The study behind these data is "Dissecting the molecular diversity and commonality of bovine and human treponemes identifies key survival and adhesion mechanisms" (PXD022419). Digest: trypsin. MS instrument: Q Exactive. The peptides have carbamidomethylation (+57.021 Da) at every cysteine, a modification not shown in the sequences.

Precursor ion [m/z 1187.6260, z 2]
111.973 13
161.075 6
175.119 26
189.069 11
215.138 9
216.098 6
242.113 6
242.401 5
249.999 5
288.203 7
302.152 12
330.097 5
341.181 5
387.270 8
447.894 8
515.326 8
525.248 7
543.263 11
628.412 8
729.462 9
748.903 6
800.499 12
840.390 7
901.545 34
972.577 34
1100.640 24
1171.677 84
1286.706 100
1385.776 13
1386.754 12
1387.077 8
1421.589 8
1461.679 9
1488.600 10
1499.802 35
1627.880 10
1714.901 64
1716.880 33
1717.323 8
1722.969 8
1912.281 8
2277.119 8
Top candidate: GMLTGTVSQNVDAQATATLQVLR (0.99)
Elemental formula: C99H172N30O35S
Calculated mass: 2373.2322 Da
Mass error: +2.2 ppm
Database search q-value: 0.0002
Source protein: Galactose/glucose-binding lipoprotein (mglB, S5ZXP6)
Position in protein: 229-251
Peak assignments: y12 at 1286.706, y11 at 1171.677, y16 at 1714.901, y14 at 1499.802, y8 at 901.545, y9 at 972.577, y1 at 175.119, y10 at 1100.640, y13 at 1385.776, y7 at 800.499, b3 at 302.152, b2 at 189.069, b6-H2O at 543.263, y15 at 1627.880, y6 at 729.462, LT internal at 215.138, y4 at 515.326, y5 at 628.412, y3 at 387.270, y2 at 288.203, a2 at 161.075, SQ internal at 216.098